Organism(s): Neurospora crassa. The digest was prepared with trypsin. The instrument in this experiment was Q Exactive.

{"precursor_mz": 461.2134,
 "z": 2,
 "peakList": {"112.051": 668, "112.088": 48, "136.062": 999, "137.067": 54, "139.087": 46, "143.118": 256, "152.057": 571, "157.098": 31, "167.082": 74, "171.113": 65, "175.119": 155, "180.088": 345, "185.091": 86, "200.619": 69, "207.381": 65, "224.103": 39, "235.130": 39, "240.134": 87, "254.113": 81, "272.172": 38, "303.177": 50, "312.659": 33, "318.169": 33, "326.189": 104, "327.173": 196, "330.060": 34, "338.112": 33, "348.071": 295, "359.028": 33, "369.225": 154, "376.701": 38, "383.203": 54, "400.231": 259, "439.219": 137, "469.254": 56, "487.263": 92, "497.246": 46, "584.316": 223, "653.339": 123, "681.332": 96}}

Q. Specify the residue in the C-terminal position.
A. Arginine (R).

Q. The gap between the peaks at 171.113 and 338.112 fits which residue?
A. The gap comes to 166.999. The residue that fits is serine (S) with phosphorylation, residue mass 166.998.

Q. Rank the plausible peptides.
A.
#1 AVS(+79.97)PSPGAR (99%)

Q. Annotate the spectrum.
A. 112.088 (imm R-NH3), 143.118 (a2), 171.113 (b2), 175.119 (y1), 200.619 (y4++), 235.130 (y5-H2O++), 240.134 (b3-H3PO4), 303.177 (y3), 327.173 (y7-H3PO4++), 338.112 (b3), 383.203 (y4-NH3), 400.231 (y4), 469.254 (y5-H2O), 487.263 (y5), 584.316 (y6), 653.339 (y7-H3PO4)

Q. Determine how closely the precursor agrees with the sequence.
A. theoretical_mz=461.2131; error=+0.6 ppm.